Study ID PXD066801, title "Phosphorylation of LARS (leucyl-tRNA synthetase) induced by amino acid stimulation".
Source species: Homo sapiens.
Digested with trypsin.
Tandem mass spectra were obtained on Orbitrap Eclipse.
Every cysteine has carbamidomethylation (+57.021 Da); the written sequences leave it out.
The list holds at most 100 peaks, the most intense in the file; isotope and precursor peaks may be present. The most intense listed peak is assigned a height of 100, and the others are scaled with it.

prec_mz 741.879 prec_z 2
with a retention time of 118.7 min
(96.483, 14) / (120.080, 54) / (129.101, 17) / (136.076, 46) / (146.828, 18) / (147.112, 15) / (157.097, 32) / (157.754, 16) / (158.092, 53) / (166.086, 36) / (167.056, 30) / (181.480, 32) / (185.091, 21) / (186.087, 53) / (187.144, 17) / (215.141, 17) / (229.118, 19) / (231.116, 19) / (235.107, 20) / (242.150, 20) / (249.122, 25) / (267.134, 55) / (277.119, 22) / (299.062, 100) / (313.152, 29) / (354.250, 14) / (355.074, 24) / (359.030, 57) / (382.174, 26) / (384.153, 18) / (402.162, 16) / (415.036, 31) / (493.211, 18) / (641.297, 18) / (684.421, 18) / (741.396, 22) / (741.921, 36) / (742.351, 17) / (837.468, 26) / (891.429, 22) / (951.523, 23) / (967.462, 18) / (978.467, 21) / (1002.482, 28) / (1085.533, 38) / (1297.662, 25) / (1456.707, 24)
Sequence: NASEMIDKLTLTF
Confidence: 0.99
Modified residues: none | Molecular formula: C65H107N15O22S | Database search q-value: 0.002 | Neutral mass: 1481.743 Da | Peptide ends: one end was not made by the enzyme | Order taken from the database: N1-A2, S3-E4, M5-I6, D7-L9, T10-L11
Marked peaks: 166.086: y1, 267.134: y2, 837.468: y7, 1297.662: y11, 186.087: b2, 402.162: b4, 1002.482: b9, 249.122: y2-H2O, 384.153: b4-H2O, 1085.533: b10-H2O, 158.092: a2, 120.080: imm(F)